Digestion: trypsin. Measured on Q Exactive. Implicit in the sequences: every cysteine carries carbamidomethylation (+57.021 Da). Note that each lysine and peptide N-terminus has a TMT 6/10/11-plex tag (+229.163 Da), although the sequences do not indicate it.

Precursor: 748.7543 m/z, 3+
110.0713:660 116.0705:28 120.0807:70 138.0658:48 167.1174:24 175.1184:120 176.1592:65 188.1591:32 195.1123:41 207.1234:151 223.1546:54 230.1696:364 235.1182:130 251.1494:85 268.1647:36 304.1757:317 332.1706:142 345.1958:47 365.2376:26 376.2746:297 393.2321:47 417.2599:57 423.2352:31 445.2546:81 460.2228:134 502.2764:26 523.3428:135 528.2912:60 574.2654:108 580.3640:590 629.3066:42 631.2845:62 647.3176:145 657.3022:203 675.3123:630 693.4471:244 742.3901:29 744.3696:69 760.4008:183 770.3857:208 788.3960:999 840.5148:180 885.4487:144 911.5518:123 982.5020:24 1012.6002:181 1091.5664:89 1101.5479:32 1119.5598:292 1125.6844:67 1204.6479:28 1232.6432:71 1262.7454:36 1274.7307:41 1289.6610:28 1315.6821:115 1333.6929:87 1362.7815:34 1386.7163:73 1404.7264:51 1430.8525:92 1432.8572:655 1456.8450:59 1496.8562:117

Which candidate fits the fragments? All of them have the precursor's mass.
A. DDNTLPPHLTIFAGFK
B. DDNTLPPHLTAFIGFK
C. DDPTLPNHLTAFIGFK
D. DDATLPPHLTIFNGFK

B

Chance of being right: 0.99
Peak labels:
788.3960	b(5)+
110.0713	imm H
675.3123	b(4)+
580.3640	y(3)+
230.1696	whole tag
376.2746	y(1)+
1119.5598	b(8)+
693.4471	y(4)+
770.3857	b(5)-H2O+
657.3022	b(4)-H2O+
760.4008	a(5)+
1012.6002	y(7)+
840.5148	y(5)+
207.1234	int. PH-CO
647.3176	a(4)+
885.4487	b(6)+
332.1706	int. PPH
523.3428	y(2)+
460.2228	b(2)+
235.1182	int. PH
911.5518	y(6)+
1315.6821	b(10)-H2O+
574.2654	b(3)+
1091.5664	a(8)+
1333.6929	b(10)+
251.1494	int. HL
445.2546	int. LPPH
1386.7163	b(11)-H2O+
1232.6432	b(9)+
120.0807	imm F
1125.6844	y(8)+
1456.8450	y(11)+
223.1546	int. HL-CO
1404.7264	b(11)+
345.1958	b(1)+
195.1123	int. PP
1262.7454	y(9)+
1101.5479	b(8)-H2O+
423.2352	int. HLTA
1204.6479	a(9)+
167.1174	int. PP-CO
982.5020	b(7)+